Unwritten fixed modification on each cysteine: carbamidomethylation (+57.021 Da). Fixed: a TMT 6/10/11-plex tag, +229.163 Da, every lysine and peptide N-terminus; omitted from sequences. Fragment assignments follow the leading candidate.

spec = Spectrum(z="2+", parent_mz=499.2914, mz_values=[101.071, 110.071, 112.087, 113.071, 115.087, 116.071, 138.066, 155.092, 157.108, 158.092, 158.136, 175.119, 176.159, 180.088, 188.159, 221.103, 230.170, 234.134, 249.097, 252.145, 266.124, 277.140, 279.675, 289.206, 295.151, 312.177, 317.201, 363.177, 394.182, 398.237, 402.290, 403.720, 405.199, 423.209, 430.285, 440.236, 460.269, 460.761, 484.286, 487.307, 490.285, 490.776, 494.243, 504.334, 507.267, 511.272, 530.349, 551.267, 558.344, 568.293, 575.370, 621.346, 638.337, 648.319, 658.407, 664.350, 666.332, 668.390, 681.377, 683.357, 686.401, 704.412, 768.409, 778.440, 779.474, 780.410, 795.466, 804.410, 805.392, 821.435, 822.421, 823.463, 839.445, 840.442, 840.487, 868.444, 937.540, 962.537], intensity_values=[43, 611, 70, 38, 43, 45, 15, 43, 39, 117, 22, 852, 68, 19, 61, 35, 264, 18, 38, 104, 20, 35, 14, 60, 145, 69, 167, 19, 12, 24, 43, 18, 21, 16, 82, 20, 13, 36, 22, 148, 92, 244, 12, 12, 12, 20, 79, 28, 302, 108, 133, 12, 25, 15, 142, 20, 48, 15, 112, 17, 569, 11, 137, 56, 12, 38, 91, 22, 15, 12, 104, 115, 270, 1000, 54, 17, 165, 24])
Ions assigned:
mz,ion
175.119,y(1) +R
312.177,y(2) +H
440.236,y(3) +Q
511.272,y(4) +A
568.293,y(5) +G
681.377,y(6) +L
317.201,b(1) +S
430.285,b(2) +L
487.307,b(3) +G
558.344,b(4) +A
686.401,b(5) +Q
823.463,b(6) +H
157.108,y(1)-H2O
158.092,y(1)-NH3
295.151,y(2)-NH3
423.209,y(3)-NH3
494.243,y(4)-NH3
551.267,y(5)-NH3
664.350,y(6)-NH3
668.390,b(5)-H2O
403.720,b(6)-NH3^2
289.206,a(1)
402.290,a(2)
530.349,a(4)
658.407,a(5)
795.466,a(6)
490.285,prec-H2O^2
490.776,prec-NH3^2
266.124,int. QH
394.182,int. GAQH
101.071,immonium Q
110.071,immonium H
112.087,immonium R-NH3
230.170,intact tag
Possible sequences:
#1 SLGAQHR (99%)
Chemical formula: C39[13C]4H73N14[15N]O12
Monoisotopic mass: 996.5668 Da
Mass error: +1.5 ppm
Bonds covered: 6 of 6
Order taken from the database: none

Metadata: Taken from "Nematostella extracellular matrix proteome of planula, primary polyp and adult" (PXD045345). Organism: Nematostella vectensis. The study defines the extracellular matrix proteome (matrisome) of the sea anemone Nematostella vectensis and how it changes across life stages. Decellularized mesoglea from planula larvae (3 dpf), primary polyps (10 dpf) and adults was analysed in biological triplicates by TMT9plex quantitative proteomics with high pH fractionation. The sample: material: decellularized mesoglea (extracellular matrix). The protease here was trypsin. Recorded on Q Exactive.